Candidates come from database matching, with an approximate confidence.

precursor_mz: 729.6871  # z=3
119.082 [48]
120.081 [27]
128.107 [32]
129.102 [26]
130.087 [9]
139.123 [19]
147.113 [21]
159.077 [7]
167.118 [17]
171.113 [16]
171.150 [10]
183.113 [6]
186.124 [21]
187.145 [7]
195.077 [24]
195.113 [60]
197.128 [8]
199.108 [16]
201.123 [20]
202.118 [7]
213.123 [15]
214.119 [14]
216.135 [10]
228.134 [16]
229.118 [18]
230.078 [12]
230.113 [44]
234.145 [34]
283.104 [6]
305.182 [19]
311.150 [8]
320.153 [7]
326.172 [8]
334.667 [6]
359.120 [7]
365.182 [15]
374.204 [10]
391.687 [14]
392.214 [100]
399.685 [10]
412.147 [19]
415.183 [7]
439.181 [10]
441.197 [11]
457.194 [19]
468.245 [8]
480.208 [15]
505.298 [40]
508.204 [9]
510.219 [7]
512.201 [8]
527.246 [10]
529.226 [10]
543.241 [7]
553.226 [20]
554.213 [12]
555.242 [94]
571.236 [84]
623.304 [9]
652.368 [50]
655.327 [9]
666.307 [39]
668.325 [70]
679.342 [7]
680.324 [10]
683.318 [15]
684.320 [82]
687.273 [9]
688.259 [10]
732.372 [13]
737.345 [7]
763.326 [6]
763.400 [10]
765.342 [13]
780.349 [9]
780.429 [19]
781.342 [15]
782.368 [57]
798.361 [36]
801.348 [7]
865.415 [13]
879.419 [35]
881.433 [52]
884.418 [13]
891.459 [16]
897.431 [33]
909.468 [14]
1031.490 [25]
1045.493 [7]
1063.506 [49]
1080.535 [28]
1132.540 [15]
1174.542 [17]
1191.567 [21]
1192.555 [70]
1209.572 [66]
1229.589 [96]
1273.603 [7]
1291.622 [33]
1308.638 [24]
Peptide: no confident match
Neutral mass: 2186.039 Da

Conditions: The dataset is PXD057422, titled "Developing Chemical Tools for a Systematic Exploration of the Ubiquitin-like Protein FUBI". Organism: Homo sapiens. The sample: strain: HEK293T; material: cell lysate pulldown; extract: neutravidin affinity pulldown. The peptides result from digestion with trypsin. The instrument used was Orbitrap Exploris 480. Fragment m/z values are singly charged equivalents where a charge could be assigned, and as recorded otherwise.